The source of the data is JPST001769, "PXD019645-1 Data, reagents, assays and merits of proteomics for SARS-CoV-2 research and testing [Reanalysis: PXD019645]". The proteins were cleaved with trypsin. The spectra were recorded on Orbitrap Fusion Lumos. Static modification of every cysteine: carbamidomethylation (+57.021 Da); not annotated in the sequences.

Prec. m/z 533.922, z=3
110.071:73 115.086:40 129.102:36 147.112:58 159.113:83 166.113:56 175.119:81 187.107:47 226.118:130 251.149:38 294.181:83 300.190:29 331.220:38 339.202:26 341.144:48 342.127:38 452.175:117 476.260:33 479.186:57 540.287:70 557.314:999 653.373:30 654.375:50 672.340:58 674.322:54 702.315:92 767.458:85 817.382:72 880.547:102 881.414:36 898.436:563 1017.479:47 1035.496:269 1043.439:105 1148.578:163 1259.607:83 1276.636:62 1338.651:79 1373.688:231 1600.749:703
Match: [Gln->pyro-Glu]-QDPQLHPEDPERR
Conf.: 99%
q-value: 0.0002 | Residues whose order the peaks leave open: Q1-D2, P7-E8, P10-E11
Fragment annotation: y1 175.119 | y2 331.220 | y2++ 166.113 | y4 557.314 | y5 672.340 | y7 898.436 | y8 1035.496 | y9 1148.578 | y10 1276.636 | y11 1373.688 | b4 452.175 | b6 702.315 | b9 1043.439 | y4-NH3 540.287 | y7-NH3 881.414 | y8-H2O 1017.479 | y10-NH3 1259.607 | a6 674.322 | int. PQ 226.118 | int. LH 251.149 | int. PQL 339.202 | int. DPQ 341.144 | int. PED 342.127 | int. PQLH 476.260 | int. HPED 479.186 | Imm-H 110.071